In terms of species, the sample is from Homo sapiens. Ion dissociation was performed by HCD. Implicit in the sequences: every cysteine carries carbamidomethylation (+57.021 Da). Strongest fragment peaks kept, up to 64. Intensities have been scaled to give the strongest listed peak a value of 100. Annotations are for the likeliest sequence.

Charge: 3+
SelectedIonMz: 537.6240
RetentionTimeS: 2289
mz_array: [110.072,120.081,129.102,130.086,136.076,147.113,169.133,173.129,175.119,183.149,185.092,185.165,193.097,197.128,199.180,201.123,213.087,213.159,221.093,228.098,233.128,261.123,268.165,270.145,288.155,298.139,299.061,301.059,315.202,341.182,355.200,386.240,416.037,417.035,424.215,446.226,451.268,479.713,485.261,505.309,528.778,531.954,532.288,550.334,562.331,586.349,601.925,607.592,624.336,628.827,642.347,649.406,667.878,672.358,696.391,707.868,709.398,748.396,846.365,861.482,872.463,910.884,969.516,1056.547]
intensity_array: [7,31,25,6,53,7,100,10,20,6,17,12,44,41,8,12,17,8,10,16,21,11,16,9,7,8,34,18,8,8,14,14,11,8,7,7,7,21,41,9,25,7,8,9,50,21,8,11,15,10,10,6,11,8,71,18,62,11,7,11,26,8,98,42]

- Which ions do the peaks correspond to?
  120.081: imm(F), 136.076: imm(Y), 169.133: a2, 173.129: int(SL-28), 175.119: y1, 185.092: int(SP), 197.128: b2, 201.123: int(SL), 233.128: int(PY-28), 261.123: int(PY), 268.165: b3, 270.145: int(SSL-18), 288.155: int(SSL), 355.200: b4, 424.215: b5-18, 485.261: y8^2, 505.309: y4, 528.778: y9^2, 562.331: y5, 624.336: b7-18, 642.347: b7, 672.358: y12^2, 707.868: y13^2, 709.398: y6, 748.396: y14-18^2, 872.463: y7, 969.516: y8, 1056.547: y9

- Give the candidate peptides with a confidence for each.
  PVASSLSPYFGTKTR
Estimated probability: 0.99

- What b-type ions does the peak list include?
  b2, b3, b4 and b7.